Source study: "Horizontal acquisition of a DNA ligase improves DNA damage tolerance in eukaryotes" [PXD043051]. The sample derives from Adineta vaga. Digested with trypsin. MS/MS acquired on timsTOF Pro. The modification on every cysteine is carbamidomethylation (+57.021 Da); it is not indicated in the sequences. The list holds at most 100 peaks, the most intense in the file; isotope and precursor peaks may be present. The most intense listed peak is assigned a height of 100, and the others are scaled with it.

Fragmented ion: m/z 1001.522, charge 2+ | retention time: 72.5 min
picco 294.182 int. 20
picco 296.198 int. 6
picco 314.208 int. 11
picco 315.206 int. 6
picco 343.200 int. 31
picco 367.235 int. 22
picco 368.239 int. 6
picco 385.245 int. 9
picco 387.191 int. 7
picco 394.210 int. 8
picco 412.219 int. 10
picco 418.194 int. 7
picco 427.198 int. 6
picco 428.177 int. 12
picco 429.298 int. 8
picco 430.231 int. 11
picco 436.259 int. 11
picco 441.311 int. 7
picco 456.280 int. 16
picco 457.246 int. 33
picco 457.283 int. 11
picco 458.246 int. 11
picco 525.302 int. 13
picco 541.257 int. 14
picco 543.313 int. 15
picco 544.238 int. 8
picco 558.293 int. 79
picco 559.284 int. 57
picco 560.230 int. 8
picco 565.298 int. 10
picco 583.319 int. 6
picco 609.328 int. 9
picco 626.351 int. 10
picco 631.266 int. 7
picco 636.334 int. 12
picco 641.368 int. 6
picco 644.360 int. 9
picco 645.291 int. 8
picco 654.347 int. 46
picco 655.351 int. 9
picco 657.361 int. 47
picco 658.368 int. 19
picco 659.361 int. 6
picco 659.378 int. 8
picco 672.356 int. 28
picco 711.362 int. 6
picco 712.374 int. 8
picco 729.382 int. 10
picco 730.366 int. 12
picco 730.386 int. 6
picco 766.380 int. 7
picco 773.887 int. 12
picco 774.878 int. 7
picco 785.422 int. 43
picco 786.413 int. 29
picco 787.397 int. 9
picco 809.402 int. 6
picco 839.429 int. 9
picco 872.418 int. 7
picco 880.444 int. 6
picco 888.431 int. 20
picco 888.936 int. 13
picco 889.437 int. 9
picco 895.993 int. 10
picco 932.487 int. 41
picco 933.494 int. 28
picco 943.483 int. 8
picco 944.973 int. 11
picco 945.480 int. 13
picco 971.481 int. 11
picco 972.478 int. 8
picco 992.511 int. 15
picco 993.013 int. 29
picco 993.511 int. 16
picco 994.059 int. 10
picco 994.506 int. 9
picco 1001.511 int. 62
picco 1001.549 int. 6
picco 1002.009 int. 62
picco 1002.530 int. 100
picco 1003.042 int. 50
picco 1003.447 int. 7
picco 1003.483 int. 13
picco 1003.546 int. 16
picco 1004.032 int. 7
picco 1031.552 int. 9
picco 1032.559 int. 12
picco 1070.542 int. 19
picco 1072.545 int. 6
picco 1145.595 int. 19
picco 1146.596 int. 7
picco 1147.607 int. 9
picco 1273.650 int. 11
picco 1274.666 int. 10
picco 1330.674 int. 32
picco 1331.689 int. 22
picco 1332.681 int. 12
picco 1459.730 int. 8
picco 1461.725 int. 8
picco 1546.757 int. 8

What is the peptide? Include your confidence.
IISAASEGGANVFQVTYFK, 99%

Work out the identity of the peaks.
558.293 [y4], 657.361 [y5], 654.347 [b7-H2O], 785.422 [y6], 932.487 [y7], 457.246 [y3], 1330.674 [y12], 343.200 [internal-ISAA], 993.013 [prec-NH3(2+)], 786.413 [b9], 672.356 [b7], 933.494 [y7 iso1], 367.235 [b4-H2O], 294.182 [y2], 888.431 [y17(2+)], 1070.542 [b12], 1145.595 [y9], 658.368 [y5 iso1], 456.280 [b5], 993.511 [prec-NH3(2+) iso1], 543.313 [b6], 992.511 [prec-H2O(2+)], 541.257 [y4-NH3], 525.302 [b6-H2O], 888.936 [y17(2+) iso1], 945.480 [y18(2+) iso1], 730.366 [y13(2+)], 773.887 [y14(2+)], 944.973 [y18(2+)], 314.208 [b3], 971.481 [b11], 458.246 [y3 iso1], 1273.650 [y11], 729.382 [b8], 385.245 [b4], 644.360 [a7], 839.429 [b10-H2O], 1147.607 [y9 iso2], 1031.552 [y8], 889.437 [y17(2+) iso2], 655.351 [b7-H2O iso1], 1459.730 [y13], 1546.757 [y14], 943.483 [a11], 972.478 [b11 iso1], 1146.596 [y9 iso1], 296.198 [b3-H2O], 368.239 [b4-H2O iso1], 809.402 [y15(2+)], 730.386 [b8 iso1], 711.362 [b8-H2O]

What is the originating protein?
Aspartate--tRNA ligase, cytoplasmic (EDS130_LOCUS21178, A0A814QS30, Adineta ricciae), residues 227 to 245; the same sequence is also encoded elsewhere (other genes: 4).